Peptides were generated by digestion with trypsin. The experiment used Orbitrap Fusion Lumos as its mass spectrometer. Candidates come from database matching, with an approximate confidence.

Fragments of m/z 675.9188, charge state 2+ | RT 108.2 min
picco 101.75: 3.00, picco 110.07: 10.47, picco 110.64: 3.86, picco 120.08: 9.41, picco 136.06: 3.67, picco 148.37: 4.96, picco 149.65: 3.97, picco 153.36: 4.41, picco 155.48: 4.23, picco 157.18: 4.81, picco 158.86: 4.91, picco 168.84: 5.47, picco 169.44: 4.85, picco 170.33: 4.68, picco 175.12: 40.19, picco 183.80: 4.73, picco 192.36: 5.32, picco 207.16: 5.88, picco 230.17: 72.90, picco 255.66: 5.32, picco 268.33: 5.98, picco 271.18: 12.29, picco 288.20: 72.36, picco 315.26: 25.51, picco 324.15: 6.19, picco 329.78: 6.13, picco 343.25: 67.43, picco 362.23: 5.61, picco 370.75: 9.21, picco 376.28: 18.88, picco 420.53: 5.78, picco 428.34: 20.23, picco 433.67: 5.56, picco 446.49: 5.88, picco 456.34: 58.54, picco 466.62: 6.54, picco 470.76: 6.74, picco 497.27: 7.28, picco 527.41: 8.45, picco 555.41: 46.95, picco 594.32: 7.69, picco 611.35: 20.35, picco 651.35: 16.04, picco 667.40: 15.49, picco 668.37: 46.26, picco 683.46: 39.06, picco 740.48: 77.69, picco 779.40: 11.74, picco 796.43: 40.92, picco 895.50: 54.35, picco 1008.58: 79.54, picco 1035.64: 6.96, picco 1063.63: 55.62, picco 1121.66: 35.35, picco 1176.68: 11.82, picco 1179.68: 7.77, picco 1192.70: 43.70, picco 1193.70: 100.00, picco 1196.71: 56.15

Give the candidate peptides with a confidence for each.
(tmt)-LLVQGPPELR, secure

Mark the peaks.
175.12 y1
230.17 tag ion
271.18 y2-17
288.20 y2
315.26 a1
324.15 PPE internal
343.25 b1
428.34 a2
456.34 b2
497.27 y4-17
527.41 a3
555.41 b3
594.32 y5-17
611.35 y5
651.35 y6-17
667.40 parent-17^2
668.37 y6
683.46 b4
740.48 b5
779.40 y7-17
796.43 y7
895.50 y8
1008.58 y9
1063.63 b8

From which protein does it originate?
Ig-like domain-containing protein (BCAM, A0ABI7Y6U1), residues 435 to 444.

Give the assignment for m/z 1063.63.
m/z 1063.63 = b8; the first 8 residues (LLVQGPPE), charge 1+.